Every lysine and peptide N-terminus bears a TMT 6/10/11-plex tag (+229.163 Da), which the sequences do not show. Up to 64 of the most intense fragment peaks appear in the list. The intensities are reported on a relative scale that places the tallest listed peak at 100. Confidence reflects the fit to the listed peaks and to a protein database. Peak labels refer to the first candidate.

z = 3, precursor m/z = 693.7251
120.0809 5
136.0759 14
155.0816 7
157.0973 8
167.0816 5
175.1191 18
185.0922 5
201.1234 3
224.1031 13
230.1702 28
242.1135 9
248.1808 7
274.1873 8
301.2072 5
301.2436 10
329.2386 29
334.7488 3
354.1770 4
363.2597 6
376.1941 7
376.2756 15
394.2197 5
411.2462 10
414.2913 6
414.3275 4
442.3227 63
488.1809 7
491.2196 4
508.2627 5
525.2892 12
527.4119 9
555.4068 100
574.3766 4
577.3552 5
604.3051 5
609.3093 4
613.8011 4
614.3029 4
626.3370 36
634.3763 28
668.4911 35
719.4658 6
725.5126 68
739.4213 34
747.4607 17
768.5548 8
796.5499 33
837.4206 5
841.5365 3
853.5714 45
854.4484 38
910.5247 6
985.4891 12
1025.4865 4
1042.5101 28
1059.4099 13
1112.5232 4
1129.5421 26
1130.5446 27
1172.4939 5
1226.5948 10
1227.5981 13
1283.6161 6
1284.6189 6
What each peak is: 175.1191 -> y1, 274.1873 -> y2, 411.2462 -> y3, 525.2892 -> y4, 626.3370 -> y5, 739.4213 -> y6, 854.4484 -> y7, 985.4891 -> y8, 1042.5101 -> y9, 1129.5421 -> y10, 1226.5948 -> y11, 613.8011 -> y11++, 1283.6161 -> y12, 329.2386 -> b1, 442.3227 -> b2, 555.4068 -> b3, 668.4911 -> b4, 725.5126 -> b5, 796.5499 -> b6, 853.5714 -> b7, 394.2197 -> y3-NH3, 508.2627 -> y4-NH3, 609.3093 -> y5-NH3, 837.4206 -> y7-NH3, 1025.4865 -> y9-NH3, 1112.5232 -> y10-NH3, 301.2436 -> a1, 414.3275 -> a2, 527.4119 -> a3, 768.5548 -> a6, 155.0816 -> GP internal, 157.0973 -> PS-CO internal, 167.0816 -> PS-H2O internal, 185.0922 -> PS internal, 224.1031 -> GPS-H2O internal, 242.1135 -> GPS internal, 488.1809 -> PSGMD internal, 230.1702 -> cleaved tag, 614.3029 -> y11++ isotope, 1130.5446 -> y10 isotope, 1227.5981 -> y11 isotope, 1284.6189 -> y12 isotope
ID: VLIIGAGPSGMDITNHVR - very strong, 99%
Chemical formula: C88[13C]4H156N25[15N]O26S
Precursor error: +1.2 ppm
Explained intensity: 82%
Species: Drosophila melanogaster
Order taken from the database: none

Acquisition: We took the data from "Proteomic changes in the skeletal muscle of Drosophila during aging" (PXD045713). This sample is of Drosophila melanogaster origin. Sample conditions: run type: fraction series; strain: w1118; material: thorax (skeletal muscle), male; mixed conditions: age 1 week and 8 weeks; fraction: 14. Digestion protease: trypsin. MS instrument: Orbitrap Fusion | fragmentation: HCD.